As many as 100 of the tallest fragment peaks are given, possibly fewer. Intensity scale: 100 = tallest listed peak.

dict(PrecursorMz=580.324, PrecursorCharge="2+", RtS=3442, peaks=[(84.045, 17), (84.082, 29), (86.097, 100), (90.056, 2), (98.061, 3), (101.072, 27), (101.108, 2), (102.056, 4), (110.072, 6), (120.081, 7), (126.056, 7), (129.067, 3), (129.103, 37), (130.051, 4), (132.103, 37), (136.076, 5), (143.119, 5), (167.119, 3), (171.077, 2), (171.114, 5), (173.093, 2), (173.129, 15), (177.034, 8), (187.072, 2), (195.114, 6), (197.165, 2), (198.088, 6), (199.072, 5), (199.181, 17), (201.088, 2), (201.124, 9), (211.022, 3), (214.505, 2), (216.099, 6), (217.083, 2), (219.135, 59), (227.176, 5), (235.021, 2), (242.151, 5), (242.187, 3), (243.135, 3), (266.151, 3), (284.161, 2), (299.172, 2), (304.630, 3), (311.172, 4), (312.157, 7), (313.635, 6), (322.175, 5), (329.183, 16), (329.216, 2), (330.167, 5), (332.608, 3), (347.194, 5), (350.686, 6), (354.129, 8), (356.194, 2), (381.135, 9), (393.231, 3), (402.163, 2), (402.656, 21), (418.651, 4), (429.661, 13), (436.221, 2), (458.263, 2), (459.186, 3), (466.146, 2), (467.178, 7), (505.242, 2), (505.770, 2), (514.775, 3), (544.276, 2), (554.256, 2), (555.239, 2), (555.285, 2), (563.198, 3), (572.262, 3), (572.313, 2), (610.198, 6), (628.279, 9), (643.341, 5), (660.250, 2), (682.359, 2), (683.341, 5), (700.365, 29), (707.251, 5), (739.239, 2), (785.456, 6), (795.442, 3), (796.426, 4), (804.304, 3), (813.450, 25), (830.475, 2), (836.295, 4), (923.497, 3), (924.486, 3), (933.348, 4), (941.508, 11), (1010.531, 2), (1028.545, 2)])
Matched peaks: 84.045 = imm. E-H2O | 84.082 = imm. K-NH3 | 86.097 = imm. L/I | 101.072 = imm. Q | 101.108 = a1 | 102.056 = imm. E | 129.067 = int AG | 132.103 = y1 | 143.119 = int GI-CO | 171.114 = int GI | 198.088 = int QS-H2O | 199.072 = int SE-H2O | 201.124 = y2-H2O | 216.099 = int QS | 217.083 = int SE | 219.135 = y2 | 242.151 = int IQ | 242.187 = b2 | 299.172 = int GIQ | 322.175 = b6++ | 329.183 = y3-H2O | 329.216 = b3 | 330.167 = y3-NH3 | 347.194 = y3 | 350.686 = b7++ | 356.194 = int NAGI | 402.163 = int SENA | 458.263 = b4 | 505.770 = b10-H2O++ | 514.775 = b10++ | 643.341 = b6 | 682.359 = b7-H2O | 683.341 = b7-NH3 | 700.365 = b7 | 785.456 = a8 | 795.442 = b8-H2O | 796.426 = b8-NH3 | 813.450 = b8 | 923.497 = b9-H2O | 924.486 = b9-NH3 | 941.508 = b9 | 1010.531 = b10-H2O | 1028.545 = b10
Candidate: KLSENAGIQSL
Estimated confidence: 99%
Modified residues: none
Chemical formula: C49H86N14O18
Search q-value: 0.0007
Protein's organism: Homo sapiens
Precursor neutral mass: 1158.633 Da
Order not shown by the fragments: K1-L2, N5-A6

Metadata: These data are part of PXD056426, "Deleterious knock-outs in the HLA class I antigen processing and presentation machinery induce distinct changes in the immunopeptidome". Sample from Homo sapiens. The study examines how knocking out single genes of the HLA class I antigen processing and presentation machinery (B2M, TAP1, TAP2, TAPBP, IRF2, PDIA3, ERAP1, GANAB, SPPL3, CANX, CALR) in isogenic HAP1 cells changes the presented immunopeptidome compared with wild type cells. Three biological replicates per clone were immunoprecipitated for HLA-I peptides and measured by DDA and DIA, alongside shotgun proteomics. Sample conditions: strain: HAP1; material: cultured cells; extract: HLA class I immunopeptides (W6/32 immunoprecipitation). No protease was used to prepare these peptides. Setup: Q Exactive HF, HCD.